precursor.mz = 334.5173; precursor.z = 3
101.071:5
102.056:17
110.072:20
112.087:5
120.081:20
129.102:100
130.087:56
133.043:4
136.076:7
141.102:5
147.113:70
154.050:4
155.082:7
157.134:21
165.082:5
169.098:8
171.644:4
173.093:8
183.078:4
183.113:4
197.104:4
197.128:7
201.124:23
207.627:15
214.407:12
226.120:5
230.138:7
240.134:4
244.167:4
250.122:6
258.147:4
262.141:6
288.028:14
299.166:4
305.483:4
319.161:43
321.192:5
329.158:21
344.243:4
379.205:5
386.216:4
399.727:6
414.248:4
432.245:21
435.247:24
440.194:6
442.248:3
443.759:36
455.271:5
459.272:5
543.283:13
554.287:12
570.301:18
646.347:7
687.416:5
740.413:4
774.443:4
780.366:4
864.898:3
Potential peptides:
1. DGRLQIGDK (confidence 99%)
Modified residues: none; Precursor error: -0.1 ppm; Explained intensity: 58%; Backbone bonds with an ion: 7 of 8; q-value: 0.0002; Precursor neutral mass: 1000.530 Da
Peak identities:
  101.071 immonium Q
  112.087 immonium R-NH3
  129.102 y1-H2O
  130.087 y1-NH3
  147.113 y1
  165.082 b3²⁺
  262.141 y2
  319.161 y3
  329.158 b3
  414.248 a4
  432.245 y4
  435.247 y8-NH3²⁺
  442.248 b4
  443.759 y8²⁺
  455.271 internal-GRLQ
  543.283 y5-NH3
  570.301 b5
  740.413 b7

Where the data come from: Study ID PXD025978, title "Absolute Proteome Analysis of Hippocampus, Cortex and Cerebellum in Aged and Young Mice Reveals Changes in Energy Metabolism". In terms of species, the sample is from Mus musculus. The sample: strain: C57BL/10J; extract: SDS lysate, MED FASP LysC and trypsin digest. Protease used: trypsin. Fragmentation by HCD; spectra measured on Q Exactive HF.